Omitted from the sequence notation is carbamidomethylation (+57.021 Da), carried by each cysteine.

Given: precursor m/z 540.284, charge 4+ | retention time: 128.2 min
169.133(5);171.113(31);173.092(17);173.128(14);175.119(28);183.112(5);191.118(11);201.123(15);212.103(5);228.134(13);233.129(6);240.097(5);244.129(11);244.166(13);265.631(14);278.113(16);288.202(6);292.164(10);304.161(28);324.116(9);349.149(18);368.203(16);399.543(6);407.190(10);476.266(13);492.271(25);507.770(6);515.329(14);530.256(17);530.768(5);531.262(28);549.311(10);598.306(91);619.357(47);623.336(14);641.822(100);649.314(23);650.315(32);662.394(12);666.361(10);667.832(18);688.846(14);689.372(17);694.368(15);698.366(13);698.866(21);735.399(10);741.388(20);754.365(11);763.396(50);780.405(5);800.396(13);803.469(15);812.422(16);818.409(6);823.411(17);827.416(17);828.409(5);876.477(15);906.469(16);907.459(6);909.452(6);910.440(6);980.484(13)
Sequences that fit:
#1 SGVYKDILSPDRPLSPEER | 99%
PTMs: none | Explained intensity: 50% | Bond coverage: 12 of 18 | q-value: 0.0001 | Observed mass: 2157.107 Da
Matched peaks: {"641.822": "y11++", "598.306": "y10++", "763.396": "b7+", "650.315": "b6+", "304.161": "y2+", "175.119": "y1+", "492.271": "y8++", "698.866": "y12++ isotope", "827.416": "y7+", "530.256": "y4+", "812.422": "y14++", "201.123": "LS internal", "876.477": "b8+", "265.631": "y4++", "173.128": "LS-CO internal", "698.366": "y12++", "244.129": "b3+", "407.190": "b4+", "666.361": "b12++", "292.164": "YK internal", "735.399": "a7+", "183.112": "LS-H2O internal"}

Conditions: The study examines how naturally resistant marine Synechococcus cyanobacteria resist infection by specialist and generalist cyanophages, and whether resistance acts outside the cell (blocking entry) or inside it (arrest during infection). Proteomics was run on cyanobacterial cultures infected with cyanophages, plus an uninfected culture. Recorded for this sample: organism: Synechococcus; treatment: cyanophage infection. The sample was digested using trypsin. The instrument in this experiment was Q Exactive; ions were fragmented by HCD.